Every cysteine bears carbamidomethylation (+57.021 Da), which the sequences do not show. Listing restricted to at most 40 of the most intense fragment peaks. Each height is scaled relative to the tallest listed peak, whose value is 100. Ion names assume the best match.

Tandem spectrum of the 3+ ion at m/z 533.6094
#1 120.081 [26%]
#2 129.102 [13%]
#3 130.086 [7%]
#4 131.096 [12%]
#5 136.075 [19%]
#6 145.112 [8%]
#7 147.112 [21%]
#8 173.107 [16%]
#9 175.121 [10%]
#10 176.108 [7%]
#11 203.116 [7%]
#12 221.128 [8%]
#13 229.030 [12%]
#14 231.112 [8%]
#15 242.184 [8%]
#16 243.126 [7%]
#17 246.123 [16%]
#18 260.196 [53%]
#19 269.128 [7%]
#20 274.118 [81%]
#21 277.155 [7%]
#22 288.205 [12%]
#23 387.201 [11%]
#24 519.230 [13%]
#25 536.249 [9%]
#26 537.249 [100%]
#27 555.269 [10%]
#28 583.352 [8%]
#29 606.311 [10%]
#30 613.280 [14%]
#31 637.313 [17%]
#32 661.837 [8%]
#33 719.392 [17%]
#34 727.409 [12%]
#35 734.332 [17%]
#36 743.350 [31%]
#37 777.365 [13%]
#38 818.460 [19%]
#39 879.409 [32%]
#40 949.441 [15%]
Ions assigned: y1 175.121, y5 583.352, y7 727.409, y12^2+ 661.837, b2 277.155, b5 606.311, immonium Y 136.075
Peptide call: IYLESEHGSPLTPR, 0.90
Modifications: none | Calculated monoisotopic mass: 1597.8100 Da | Precursor error: -2.3 ppm | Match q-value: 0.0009

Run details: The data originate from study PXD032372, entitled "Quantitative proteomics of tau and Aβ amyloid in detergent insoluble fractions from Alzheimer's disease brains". Sample origin: Homo sapiens. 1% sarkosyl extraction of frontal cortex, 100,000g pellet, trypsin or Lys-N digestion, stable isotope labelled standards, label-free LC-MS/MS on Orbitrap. Sample details: material: frontal cortex; clinical group: Alzheimer's disease. The sample was digested using trypsin. Instrument: Orbitrap Eclipse, HCD.